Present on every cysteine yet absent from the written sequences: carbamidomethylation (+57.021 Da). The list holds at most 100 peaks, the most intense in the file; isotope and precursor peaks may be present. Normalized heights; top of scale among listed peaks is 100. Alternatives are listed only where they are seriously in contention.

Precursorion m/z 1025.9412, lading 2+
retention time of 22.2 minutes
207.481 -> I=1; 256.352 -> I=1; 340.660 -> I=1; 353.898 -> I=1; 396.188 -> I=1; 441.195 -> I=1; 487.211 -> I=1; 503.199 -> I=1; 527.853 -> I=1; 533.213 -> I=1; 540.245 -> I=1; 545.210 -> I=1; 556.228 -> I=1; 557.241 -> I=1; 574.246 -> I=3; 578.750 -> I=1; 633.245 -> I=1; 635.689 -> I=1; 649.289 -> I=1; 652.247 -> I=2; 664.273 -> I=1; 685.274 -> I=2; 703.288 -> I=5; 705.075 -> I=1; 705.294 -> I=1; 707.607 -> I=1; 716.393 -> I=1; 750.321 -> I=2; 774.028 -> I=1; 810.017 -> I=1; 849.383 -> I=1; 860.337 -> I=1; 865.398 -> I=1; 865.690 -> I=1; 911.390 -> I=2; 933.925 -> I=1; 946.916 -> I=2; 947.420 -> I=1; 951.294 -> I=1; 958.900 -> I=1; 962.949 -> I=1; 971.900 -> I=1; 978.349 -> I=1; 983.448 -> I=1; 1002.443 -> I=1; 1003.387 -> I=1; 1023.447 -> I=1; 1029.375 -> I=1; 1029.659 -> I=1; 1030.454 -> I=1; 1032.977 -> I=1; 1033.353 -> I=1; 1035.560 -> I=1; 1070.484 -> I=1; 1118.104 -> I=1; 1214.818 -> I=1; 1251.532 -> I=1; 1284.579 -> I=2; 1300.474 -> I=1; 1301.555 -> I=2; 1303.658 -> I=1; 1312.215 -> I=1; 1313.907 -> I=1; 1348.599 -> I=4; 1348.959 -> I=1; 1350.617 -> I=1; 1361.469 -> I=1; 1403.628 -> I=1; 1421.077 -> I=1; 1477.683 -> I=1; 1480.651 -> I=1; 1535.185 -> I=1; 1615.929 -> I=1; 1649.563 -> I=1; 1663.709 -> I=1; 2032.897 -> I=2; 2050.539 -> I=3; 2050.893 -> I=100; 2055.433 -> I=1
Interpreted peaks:
- prec, 2050.893
- b8, 703.288
- y13, 1348.599
- b7, 574.246
- b14, 1301.555
- y19^2+, 946.916
- y7, 750.321
- y18^2+, 911.390
- b8-18, 685.274
- y10, 1023.447
- y14, 1477.683
- y8, 849.383
- b7-18, 556.228
- y5-17, 545.210
- y19^2+ isotope, 947.420
- y4-18, 487.211
- b6, 503.199
- y16, 1663.709
Interpretation: SAAASDAEPDLSSVTSGDENK (90%)
Molecular formula: C81H131N23O39
Monoisotopic mass: 2049.8975 Da
Bonds covered: 9 of 20
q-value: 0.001
Species: Periconia digitata
Neutral mass: 2049.868 Da

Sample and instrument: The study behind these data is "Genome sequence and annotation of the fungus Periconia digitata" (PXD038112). Species sampled: Periconia digitata. Sample details: strain: Y3 (CNCM I-4278); material: mycelium. The peptides result from digestion with trypsin. Measured on timsTOF Pro.